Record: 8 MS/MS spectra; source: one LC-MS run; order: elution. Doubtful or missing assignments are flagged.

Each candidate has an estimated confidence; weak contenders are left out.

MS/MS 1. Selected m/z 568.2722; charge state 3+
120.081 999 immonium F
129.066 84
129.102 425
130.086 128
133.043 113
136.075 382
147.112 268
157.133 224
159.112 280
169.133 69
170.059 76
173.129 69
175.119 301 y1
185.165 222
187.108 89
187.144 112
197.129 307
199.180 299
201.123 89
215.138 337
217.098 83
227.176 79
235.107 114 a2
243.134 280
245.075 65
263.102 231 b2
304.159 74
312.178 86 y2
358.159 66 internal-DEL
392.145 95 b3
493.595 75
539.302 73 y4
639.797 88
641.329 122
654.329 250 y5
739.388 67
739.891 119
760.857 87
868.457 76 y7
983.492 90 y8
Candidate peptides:
1. FDELSQDTIDNIHR	99%
Mass error: -0.6 ppm
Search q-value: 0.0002
Neutral mass: 1701.795 Da
Residues whose order the peaks leave open: F1-D2, L4-Q6, T8-I9, N11-I12

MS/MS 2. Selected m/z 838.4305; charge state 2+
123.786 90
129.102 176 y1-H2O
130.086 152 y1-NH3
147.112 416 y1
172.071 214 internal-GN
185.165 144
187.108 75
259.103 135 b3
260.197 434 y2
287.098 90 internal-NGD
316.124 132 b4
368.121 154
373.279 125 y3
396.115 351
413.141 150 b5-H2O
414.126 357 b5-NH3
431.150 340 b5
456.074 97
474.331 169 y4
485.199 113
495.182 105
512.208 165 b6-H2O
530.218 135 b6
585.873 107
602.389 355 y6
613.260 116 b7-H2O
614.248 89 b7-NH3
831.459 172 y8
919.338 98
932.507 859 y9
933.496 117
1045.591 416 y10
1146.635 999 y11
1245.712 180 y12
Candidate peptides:
1. SGNGDVTITNDGATILK	99%
Mass error: +2.4 ppm
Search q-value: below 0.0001
Neutral mass: 1674.846 Da
Residues whose order the peaks leave open: S1-N3, N10-D11, G12-A13

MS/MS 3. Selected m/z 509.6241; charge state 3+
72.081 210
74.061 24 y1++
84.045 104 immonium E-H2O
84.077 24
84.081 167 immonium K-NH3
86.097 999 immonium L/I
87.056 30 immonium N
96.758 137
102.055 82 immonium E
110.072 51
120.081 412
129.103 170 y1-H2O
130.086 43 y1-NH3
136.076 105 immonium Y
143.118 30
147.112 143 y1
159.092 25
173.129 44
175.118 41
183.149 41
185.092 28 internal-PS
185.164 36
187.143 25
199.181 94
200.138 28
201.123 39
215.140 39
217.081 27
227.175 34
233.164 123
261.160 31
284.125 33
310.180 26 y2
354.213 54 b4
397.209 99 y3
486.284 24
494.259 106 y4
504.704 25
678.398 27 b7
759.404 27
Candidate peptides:
1. KGPAPLNLEIPSYK	90%
Mass error: +0.0 ppm
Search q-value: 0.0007
Neutral mass: 1525.850 Da
Residues whose order the peaks leave open: K1-A4, P5-N7, L8-I10

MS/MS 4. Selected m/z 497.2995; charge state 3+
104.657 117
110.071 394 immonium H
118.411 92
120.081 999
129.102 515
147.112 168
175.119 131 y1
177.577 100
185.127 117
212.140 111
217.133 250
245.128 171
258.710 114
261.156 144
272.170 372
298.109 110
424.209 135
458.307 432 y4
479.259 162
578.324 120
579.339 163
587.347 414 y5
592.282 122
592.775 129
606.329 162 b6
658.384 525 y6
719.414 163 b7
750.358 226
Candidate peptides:
1. VHNAALLLAEGLLR	90%
Mass error: -0.7 ppm
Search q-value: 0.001
Neutral mass: 1488.877 Da
Residues whose order the peaks leave open: V1-L6, G11-L13

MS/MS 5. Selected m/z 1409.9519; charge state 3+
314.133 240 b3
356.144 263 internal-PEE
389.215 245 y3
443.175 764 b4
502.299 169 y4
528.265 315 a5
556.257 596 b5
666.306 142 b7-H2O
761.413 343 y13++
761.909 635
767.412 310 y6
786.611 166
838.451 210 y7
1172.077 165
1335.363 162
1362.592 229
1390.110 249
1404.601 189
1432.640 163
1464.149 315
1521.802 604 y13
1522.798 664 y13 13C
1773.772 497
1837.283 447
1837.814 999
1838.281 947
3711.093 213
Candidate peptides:
1. SPEEIGAGDQGMMFGYATDEAEEC[Carbamidomethyl]MPLTC[Carbamidomethyl]VLAHQLNQK	60%
Neutral mass: 4226.834 Da

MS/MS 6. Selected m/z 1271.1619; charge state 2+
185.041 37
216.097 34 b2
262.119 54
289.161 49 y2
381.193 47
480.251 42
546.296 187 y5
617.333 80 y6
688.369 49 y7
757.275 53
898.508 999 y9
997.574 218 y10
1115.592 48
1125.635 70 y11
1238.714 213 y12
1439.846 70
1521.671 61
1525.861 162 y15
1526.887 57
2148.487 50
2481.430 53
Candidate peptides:
1. TNTNDLDELSSLLQVPLAAGTVNR	90%
Mass error: +0.4 ppm
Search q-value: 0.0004
Neutral mass: 2540.309 Da
Residues whose order the peaks leave open: T1-N2, T3-L9, S10-L12, P16-L17, G20-V22, N23-R24

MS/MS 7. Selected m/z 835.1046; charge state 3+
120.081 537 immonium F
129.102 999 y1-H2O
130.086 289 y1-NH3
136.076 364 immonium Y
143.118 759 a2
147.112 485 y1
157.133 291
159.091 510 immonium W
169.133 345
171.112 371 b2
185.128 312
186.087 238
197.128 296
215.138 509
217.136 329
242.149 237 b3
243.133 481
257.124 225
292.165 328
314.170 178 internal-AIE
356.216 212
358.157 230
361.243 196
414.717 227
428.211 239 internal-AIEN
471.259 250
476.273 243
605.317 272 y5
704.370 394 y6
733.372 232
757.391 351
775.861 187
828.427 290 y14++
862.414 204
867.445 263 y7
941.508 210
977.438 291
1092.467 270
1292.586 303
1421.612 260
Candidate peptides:
1. GIAIENIHFLGDGLWYVSELEK	90%
Mass error: +5.0 ppm
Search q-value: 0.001
Neutral mass: 2502.292 Da
Residues whose order the peaks leave open: G1-I2, I4-H8, F9-W15, S18-E21

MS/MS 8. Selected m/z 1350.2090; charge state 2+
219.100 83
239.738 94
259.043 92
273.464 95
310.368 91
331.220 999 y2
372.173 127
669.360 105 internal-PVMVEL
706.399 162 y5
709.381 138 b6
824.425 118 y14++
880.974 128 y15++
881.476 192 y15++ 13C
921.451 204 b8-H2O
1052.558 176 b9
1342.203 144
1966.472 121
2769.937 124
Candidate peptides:
1. [Gln->pyro-Glu]-QLLEELTELPVMVELASDFLDRR	60%
Neutral mass: 2698.403 Da

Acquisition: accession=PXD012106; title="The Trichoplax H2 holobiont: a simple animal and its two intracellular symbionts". The sample originates from Trichoplax sp. H2. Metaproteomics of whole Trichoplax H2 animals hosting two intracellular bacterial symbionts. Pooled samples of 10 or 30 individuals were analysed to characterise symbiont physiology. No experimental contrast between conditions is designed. The sample: material: whole animals. Peptides were produced with trypsin as the protease. Instrument and fragmentation method: Q Exactive, HCD.